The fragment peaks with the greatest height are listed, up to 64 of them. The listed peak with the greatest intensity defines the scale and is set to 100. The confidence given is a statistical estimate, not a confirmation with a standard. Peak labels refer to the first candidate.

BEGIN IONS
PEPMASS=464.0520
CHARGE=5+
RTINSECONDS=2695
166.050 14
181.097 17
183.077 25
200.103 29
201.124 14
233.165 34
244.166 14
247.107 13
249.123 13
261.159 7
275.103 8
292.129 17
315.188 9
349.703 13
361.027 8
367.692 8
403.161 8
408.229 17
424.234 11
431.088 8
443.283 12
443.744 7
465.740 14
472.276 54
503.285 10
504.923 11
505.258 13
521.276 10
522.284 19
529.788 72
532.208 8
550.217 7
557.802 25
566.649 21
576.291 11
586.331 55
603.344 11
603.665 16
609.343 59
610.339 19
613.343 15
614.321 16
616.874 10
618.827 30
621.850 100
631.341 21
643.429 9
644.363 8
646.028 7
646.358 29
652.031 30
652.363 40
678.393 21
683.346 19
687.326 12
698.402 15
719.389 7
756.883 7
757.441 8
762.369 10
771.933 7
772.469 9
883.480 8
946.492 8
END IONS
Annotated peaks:
* 183.077 = b2-NH3
* 200.103 = b2
* 292.129 = int. QY
* 315.188 = y8^3
* 424.234 = y17^5
* 472.276 = y8^2
* 521.276 = y9-NH3^2
* 529.788 = y9^2
* 576.291 = int. YQQR
* 586.331 = y10^2
* 609.343 = y15^3
* 621.850 = y11^2
* 652.031 = y16^3
* 652.363 = y16^3 iso1
* 678.393 = y12^2
Suggested sequence: AQYQQRWLAIDANARREVK [0.99]
From protein: Importin subunit beta-1 (KPNB1, Q14974)
Taxon: Homo sapiens
Residues whose order the peaks leave open: A1-Q2, Q5-W7, A12-K19

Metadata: The sample derives from Homo sapiens. The protein sample was treated with trypsin for digestion. The technique used to fragment the peptides was HCD.